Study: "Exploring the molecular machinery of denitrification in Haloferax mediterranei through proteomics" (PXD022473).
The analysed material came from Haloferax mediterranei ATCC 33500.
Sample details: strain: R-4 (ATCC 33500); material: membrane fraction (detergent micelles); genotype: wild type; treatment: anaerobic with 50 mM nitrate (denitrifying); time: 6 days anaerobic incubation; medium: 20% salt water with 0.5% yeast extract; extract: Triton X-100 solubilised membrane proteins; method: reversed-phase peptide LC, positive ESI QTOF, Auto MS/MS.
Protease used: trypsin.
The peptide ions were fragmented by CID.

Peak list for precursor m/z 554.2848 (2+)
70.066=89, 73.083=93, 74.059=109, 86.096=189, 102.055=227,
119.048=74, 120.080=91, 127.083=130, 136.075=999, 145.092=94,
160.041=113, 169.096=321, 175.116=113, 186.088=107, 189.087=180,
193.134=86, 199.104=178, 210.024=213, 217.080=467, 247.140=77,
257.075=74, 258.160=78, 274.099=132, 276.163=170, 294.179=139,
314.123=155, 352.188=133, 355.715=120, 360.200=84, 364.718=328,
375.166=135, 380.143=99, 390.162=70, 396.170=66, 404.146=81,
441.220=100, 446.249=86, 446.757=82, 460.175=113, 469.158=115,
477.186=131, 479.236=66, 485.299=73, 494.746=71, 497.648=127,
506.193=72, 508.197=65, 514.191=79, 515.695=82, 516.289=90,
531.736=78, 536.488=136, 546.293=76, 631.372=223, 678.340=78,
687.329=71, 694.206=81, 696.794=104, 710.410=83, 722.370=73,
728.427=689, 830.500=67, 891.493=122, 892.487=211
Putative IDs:
#1 TDYPEILTR, strong, 90%
Modified residues: none
Precursor error: -5.2 ppm
Intensity explained: 51%
Bonds covered: 5 of 8
Taxon: Haloferax mediterranei
Fragment assignments:
70.066=89 <P immonium>, 73.083=93 <?>, 74.059=109 <a1>, 86.096=189 <L/I immonium>, 102.055=227 <E immonium>,
119.048=74 <?>, 120.080=91 <?>, 127.083=130 <?>, 136.075=999 <Y immonium>, 145.092=94 <?>,
160.041=113 <?>, 169.096=321 <?>, 175.116=113 <y1>, 186.088=107 <?>, 189.087=180 <a2>,
193.134=86 <?>, 199.104=178 <?>, 210.024=213 <?>, 217.080=467 <b2>, 247.140=77 <?>,
257.075=74 <?>, 258.160=78 <y2-H2O>, 274.099=132 <?>, 276.163=170 <y2>, 294.179=139 <?>,
314.123=155 <?>, 352.188=133 <?>, 355.715=120 <y6-H2O^2>, 360.200=84 <?>, 364.718=328 <y6^2>,
375.166=135 <?>, 380.143=99 <b3>, 390.162=70 <int YPE>, 396.170=66 <?>, 404.146=81 <?>,
441.220=100 <?>, 446.249=86 <y7^2>, 446.757=82 <?>, 460.175=113 <?>, 469.158=115 <?>,
477.186=131 <b4>, 479.236=66 <?>, 485.299=73 <y4-NH3>, 494.746=71 <y8-H2O^2>, 497.648=127 <?>,
506.193=72 <?>, 508.197=65 <?>, 514.191=79 <?>, 515.695=82 <?>, 516.289=90 <?>,
531.736=78 <?>, 536.488=136 <?>, 546.293=76 <?>, 631.372=223 <y5>, 678.340=78 <?>,
687.329=71 <?>, 694.206=81 <?>, 696.794=104 <?>, 710.410=83 <y6-H2O>, 722.370=73 <?>,
728.427=689 <y6>, 830.500=67 <?>, 891.493=122 <y7>, 892.487=211 <?>